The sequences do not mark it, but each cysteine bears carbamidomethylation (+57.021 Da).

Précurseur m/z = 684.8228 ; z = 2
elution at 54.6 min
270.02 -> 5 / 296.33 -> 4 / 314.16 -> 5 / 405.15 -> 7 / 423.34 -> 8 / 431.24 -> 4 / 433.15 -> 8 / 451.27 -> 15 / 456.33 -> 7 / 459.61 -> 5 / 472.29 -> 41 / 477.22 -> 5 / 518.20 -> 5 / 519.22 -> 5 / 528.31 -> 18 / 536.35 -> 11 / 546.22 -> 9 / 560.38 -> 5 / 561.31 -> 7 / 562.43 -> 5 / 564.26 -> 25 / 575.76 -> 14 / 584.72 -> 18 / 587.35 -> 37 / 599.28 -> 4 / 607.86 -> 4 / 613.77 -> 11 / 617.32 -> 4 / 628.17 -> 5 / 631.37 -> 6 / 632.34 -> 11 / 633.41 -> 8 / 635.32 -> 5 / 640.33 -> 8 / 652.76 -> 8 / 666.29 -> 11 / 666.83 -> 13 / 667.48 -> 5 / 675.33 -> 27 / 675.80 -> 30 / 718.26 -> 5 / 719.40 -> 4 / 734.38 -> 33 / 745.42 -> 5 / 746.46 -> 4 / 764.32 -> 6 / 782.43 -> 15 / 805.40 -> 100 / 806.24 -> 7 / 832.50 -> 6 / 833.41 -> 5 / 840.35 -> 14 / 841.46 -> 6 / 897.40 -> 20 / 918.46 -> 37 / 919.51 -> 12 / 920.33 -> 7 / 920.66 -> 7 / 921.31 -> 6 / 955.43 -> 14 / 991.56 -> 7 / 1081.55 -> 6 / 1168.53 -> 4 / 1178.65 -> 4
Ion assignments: y4 (472.29), y5 (587.35), y6 (734.38), y7 (805.40), y8 (918.46), y9 (1081.55), y10 (1168.53), y10 2+ (584.72), b4 (451.27), b5 (564.26), b6 (635.32), b7 (782.43), b8 (897.40), y10-H2O 2+ (575.76), b4-H2O (433.15), b5-H2O (546.22), b6-H2O (617.32), b7-H2O (764.32), a4 (423.34), a5 (536.35), prec-H2O 2+ (675.80), y7 iso1 (806.24), y8 iso1 (919.51)
Top hit: LSSYIAM[+15.9949]DPAER (0.99)
Monoisotopic mass: 1367.6391 Da; Share of listed intensity explained: 61%; Backbone bonds with an ion: 7 of 11; Protein: Thioredoxin domain-containing protein (AB1Y20_015587, A0AB34JY72); Location: 94-105; Observed mass: 1367.631 Da

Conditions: Organism(s): Prymnesium parvum. enzyme=trypsin. Data were collected with CID fragmentation on Orbitrap Fusion. Fragments were measured at unit resolution, so match them within 0.5 m/z.